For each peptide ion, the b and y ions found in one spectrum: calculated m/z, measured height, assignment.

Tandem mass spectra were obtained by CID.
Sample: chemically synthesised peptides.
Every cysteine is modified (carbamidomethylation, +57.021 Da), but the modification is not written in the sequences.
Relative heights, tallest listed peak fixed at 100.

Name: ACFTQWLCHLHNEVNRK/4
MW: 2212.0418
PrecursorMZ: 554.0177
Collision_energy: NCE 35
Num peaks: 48
209.132 1 y(3)++
215.794 7 y(5)+++
232.075 100 b(2)
258.666 5 y(4)++
299.495 1 y(7)+++
303.214 2 y(2)
323.188 1 y(5)++
379.143 20 b(3)
380.209 17 y(6)++
382.876 2 y(9)+++
417.257 8 y(3)
436.219 10 y(10)+++
448.738 13 y(7)++
473.914 21 y(11)+++
480.191 8 b(4)
505.281 15 y(8)++
516.325 15 y(4)
523.568 9 b(12)+++
566.582 5 b(13)+++
573.810 26 y(9)++
578.627 29 y(13)+++
599.605 1 b(14)+++
602.755 1 b(9)++
608.250 10 b(5)
612.309 1 y(14)+++
637.619 3 b(15)+++
645.368 15 y(5)
653.825 39 y(10)++
659.297 4 b(10)++
689.653 8 b(16)+++
710.367 51 y(11)++
714.676 82 y(16)+++
727.826 6 b(11)++
759.411 7 y(6)
784.848 2 b(12)++
794.329 15 b(6)
803.407 86 y(12)++
849.369 11 b(13)++
867.436 30 y(13)++
896.470 3 y(7)
907.413 2 b(7)
917.960 8 y(14)++
955.925 1 b(15)++
991.494 1 y(15)++
1009.554 2 y(8)
1067.444 1 b(8)
1071.510 1 y(16)++
1204.503 1 b(9)

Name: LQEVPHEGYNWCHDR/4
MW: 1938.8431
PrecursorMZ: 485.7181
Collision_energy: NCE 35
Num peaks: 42
143.073 1 y(3)+++
175.119 1 y(1)
196.417 1 y(4)+++
214.106 1 y(3)++
242.150 17 b(2)
258.443 1 y(5)+++
290.146 1 y(2)
294.121 1 y(4)++
296.457 1 y(6)+++
352.690 3 b(6)++
371.193 3 b(3)
387.161 2 y(5)++
412.833 1 y(9)+++
417.211 2 b(7)++
427.205 7 y(3)
444.182 1 y(6)++
458.520 5 y(10)+++
470.261 2 b(4)
523.893 13 y(12)+++
527.254 1 b(9)++
550.909 1 b(13)+++
554.225 8 y(8)++
566.907 31 y(13)+++
567.314 100 b(5)
584.275 3 b(10)++
587.235 4 y(4)
589.251 3 b(14)+++
609.594 23 y(14)+++
618.746 10 y(9)++
677.315 1 b(11)++
687.276 3 y(10)++
704.373 1 b(6)
735.802 26 y(11)++
757.330 1 b(12)++
773.315 1 y(5)
785.336 2 y(12)++
825.860 1 b(13)++
833.415 1 b(7)
887.358 1 y(6)
1053.500 1 b(9)
1107.443 1 y(8)
1236.485 1 y(9)

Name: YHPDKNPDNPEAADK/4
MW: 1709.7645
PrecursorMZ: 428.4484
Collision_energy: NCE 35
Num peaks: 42
147.113 2 y(1)
151.068 1 b(2)++
167.092 2 y(3)++
202.611 5 y(4)++
252.454 1 b(6)+++
257.108 1 b(4)++
262.140 4 y(2)
267.132 1 y(5)++
301.130 14 b(2)
315.658 42 y(6)++
321.156 1 b(5)++
323.147 4 b(8)+++
333.177 24 y(3)
361.161 9 b(9)+++
378.177 11 b(6)++
393.512 7 b(10)+++
398.182 4 b(3)
400.195 13 y(11)+++
404.214 100 y(4)
436.527 26 b(11)+++
460.206 11 b(12)+++
470.888 11 y(13)+++
478.720 2 y(9)++
484.217 13 b(8)++
513.209 3 b(4)
516.574 7 y(14)+++
533.257 16 y(5)
535.741 2 y(10)++
541.239 83 b(9)++
589.765 26 b(10)++
630.309 3 y(6)
641.304 2 b(5)
654.286 26 b(11)++
657.302 1 y(12)++
689.805 3 b(12)++
705.828 1 y(13)++
725.323 1 b(13)++
744.352 1 y(7)
755.347 3 b(6)
852.400 1 b(7)
967.427 1 b(8)
1081.470 1 b(9)

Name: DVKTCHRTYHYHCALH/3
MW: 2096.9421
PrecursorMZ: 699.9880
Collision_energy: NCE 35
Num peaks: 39
215.103 1 b(2)
269.161 2 y(2)
319.147 1 y(5)++
340.198 1 y(3)
343.198 1 b(3)
371.171 1 b(6)++
400.679 1 y(6)++
444.245 1 b(4)
449.222 1 b(7)++
469.208 3 y(7)++
499.745 1 b(8)++
500.229 4 y(4)
550.740 1 y(8)++
581.277 3 b(9)++
601.264 3 y(9)++
604.276 4 b(5)
637.287 8 y(5)
649.807 8 b(10)++
679.315 7 y(10)++
731.338 4 b(11)++
741.335 1 b(6)
747.844 5 y(11)++
799.868 14 b(12)++
800.351 14 y(6)
827.859 8 y(12)++
878.383 31 y(13)++
879.883 4 b(13)++
897.436 2 b(7)
915.402 23 b(14)++
937.410 2 y(7)
942.431 14 y(14)++
971.944 100 b(15)++
998.484 2 b(8)
1100.473 1 y(8)
1161.547 1 b(9)
1201.521 1 y(9)
1298.606 1 b(10)
1357.622 1 y(10)
1461.669 1 b(11)

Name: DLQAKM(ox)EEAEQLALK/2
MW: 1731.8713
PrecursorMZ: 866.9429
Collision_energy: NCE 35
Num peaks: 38
260.197 9 y(2)
331.234 18 y(3)
357.177 27 b(3)
416.697 1 b(7)++
428.214 47 b(4)
444.318 15 y(4)
451.253 1 y(8)++
481.218 1 b(8)++
515.774 5 y(9)++
516.737 4 b(9)++
556.309 18 b(5)
572.377 28 y(5)
581.258 12 b(10)++
589.292 2 y(10)++
645.288 30 b(11)++
653.340 34 y(11)++
688.858 62 y(12)++
701.419 57 y(6)
701.830 57 b(12)++
703.344 24 b(6)
737.348 42 b(13)++
752.887 34 y(13)++
772.456 52 y(7)
793.890 15 b(14)++
832.387 17 b(7)
901.499 33 y(8)
961.430 23 b(8)
1030.542 52 y(9)
1032.467 22 b(9)
1161.509 23 b(10)
1177.577 100 y(10)
1289.568 9 b(11)
1305.672 33 y(11)
1376.709 30 y(12)
1402.652 16 b(12)
1473.689 23 b(13)
1504.768 1 y(13)
1586.773 14 b(14)